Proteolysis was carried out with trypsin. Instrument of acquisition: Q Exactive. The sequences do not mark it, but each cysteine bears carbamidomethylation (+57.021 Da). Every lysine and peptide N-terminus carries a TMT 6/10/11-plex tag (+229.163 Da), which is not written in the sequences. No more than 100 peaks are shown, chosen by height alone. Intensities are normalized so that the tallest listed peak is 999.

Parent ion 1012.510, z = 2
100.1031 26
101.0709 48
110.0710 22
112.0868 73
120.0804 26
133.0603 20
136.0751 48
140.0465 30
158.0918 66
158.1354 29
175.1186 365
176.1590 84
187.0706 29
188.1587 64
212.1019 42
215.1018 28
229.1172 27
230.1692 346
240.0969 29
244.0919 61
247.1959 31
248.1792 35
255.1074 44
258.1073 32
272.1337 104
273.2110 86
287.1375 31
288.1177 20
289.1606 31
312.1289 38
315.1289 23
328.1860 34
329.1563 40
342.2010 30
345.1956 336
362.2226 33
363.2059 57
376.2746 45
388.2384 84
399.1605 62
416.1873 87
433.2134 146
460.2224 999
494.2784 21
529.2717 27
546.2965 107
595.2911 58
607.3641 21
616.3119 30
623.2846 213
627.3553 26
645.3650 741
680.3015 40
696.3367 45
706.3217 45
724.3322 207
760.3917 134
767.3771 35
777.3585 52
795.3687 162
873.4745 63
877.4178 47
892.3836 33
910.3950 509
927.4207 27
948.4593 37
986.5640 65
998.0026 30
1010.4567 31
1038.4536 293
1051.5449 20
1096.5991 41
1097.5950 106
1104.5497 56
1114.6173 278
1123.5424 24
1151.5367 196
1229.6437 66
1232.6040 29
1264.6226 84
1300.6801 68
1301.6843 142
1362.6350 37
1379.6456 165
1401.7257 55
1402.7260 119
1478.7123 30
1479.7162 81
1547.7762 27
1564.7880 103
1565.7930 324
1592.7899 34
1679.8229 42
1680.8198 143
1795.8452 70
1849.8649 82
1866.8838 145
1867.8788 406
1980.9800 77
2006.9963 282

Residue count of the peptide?
A total of 16 residues.

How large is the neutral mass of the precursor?
Multiplying (m/z − 1.00728) by 2 gives a neutral mass of 2023.005 Da.

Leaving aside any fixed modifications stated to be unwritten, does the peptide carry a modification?
No.

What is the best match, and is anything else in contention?
DDYTADQLIDVISGNR
Est. probability: 99%

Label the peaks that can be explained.
175.1186 (y1), 289.1606 (y2), 433.2134 (y4), 546.2965 (y5), 645.3650 (y6), 760.3917 (y7), 873.4745 (y8), 986.5640 (y9), 1114.6173 (y10), 1229.6437 (y11), 1300.6801 (y12), 1401.7257 (y13), 1564.7880 (y14), 1679.8229 (y15), 345.1956 (b1), 460.2224 (b2), 623.2846 (b3), 724.3322 (b4), 795.3687 (b5), 910.3950 (b6), 1038.4536 (b7), 1151.5367 (b8), 1264.6226 (b9), 1379.6456 (b10), 1478.7123 (b11), 158.0918 (y1-NH3), 272.1337 (y2-NH3), 329.1563 (y3-NH3), 416.1873 (y4-NH3), 529.2717 (y5-NH3), 627.3553 (y6-H2O), 1096.5991 (y10-H2O), 1097.5950 (y10-NH3), 1547.7762 (y14-NH3), 706.3217 (b4-H2O), 777.3585 (b5-H2O), 892.3836 (b6-H2O), 595.2911 (a3), 696.3367 (a4), 767.3771 (a5), 1010.4567 (a7), 1123.5424 (a8), 187.0706 (int. AD), 215.1018 (int. DV), 229.1172 (int. ID), 244.0919 (int. DQ), 288.1177 (int. TAD), 315.1289 (int. ADQ), 328.1860 (int. IDV), 342.2010 (int. LID), 101.0709 (imm(Q)), 112.0868 (imm(R-NH3)), 136.0751 (imm(Y)), 230.1692 (cleaved tag)

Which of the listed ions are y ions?
y1, y2, y4, y5, y6, y7, y8, y9, y10, y11, y12, y13, y14 and y15.

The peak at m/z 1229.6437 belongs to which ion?
Peak m/z 1229.6437 -> y11: the last 11 residues (DQLIDVISGNR), charge 1+.